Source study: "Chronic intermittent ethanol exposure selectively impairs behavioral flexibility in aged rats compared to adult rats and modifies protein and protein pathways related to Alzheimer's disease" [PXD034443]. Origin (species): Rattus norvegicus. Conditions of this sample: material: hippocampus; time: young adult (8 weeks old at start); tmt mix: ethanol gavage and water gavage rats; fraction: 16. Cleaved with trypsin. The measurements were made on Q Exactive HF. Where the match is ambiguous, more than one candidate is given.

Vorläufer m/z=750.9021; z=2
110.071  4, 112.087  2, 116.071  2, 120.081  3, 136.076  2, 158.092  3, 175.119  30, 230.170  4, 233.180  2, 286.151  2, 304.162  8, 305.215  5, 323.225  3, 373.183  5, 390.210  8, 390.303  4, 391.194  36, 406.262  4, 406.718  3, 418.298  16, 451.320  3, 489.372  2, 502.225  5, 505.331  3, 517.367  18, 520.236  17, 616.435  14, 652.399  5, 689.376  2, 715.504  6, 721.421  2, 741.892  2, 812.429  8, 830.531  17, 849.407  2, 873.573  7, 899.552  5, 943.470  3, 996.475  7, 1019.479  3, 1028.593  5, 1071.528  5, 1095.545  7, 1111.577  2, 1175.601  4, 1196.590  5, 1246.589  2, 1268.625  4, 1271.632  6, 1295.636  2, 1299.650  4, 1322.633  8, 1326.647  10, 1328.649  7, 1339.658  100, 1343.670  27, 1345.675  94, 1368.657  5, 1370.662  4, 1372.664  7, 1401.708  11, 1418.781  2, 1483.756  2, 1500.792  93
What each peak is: 175.119 is y1 +R, 689.376 is y6, 849.407 is y7 +C(+57.02), 996.475 is y8 +F, 1095.545 is y9 +V, 406.262 is b1 +(+304.21)-T, 505.331 is b2 +V, 652.399 is b3 +F, 812.429 is b4 +C(+57.02), 943.470 is b5 +M, 1071.528 is b6 +Q, 158.092 is y1-NH3, 741.892 is parent-H2O^2, 1500.792 is parent, 112.087 is Imm-R-NH3, 120.081 is Imm-F, 305.215 is cleaved tag
Putative peptide: (+304.21)-TVFC(+57.02)MQLAAR (prob. 90%)
Calculated mass: 1499.7913 Da; Explained intensity: 27%; Cleavages seen: 7 of 9; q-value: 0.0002; Protein's organism: Rattus norvegicus; Neutral mass: 1499.790 Da